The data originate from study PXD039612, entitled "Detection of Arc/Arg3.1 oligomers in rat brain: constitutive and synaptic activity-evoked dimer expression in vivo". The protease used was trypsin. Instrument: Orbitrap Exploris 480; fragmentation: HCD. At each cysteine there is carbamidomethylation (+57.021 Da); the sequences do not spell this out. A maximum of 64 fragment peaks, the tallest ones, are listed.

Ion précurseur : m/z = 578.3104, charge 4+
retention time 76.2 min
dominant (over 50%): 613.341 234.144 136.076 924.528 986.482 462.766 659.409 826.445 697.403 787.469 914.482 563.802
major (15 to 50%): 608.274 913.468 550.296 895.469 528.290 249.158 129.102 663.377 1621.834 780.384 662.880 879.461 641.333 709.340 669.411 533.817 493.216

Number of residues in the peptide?
Its length is 20 residues.

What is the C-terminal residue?
It is lysine (K).

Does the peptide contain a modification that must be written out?
No, nothing to report.

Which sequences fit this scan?
YLLHGLECVVAMHQAQLISK 99%

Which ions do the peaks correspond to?
129.102 is y1-H2O; 136.076 is immonium Y; 234.144 is y2; 249.158 is a2; 462.766 is y8 2+; 528.290 is y9 2+; 563.802 is y10 2+; 613.341 is y11 2+; 659.409 is y6; 662.880 is y12 2+; 663.377 is y12 2+ M+1; 669.411 is a6; 697.403 is b6; 787.469 is y7; 826.445 is b7; 924.528 is y8; 986.482 is b8

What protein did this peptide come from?
Eukaryotic translation initiation factor 5 (Eif5, Q07205), residues 311 to 330; the same sequence is also encoded elsewhere (other genes: 1).

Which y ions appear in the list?
y2, y6, y7, y8, y9, y10, y11 and y12.

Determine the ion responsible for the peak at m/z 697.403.
m/z 697.403 is b6: the first 6 residues (YLLHGL), charge 1+.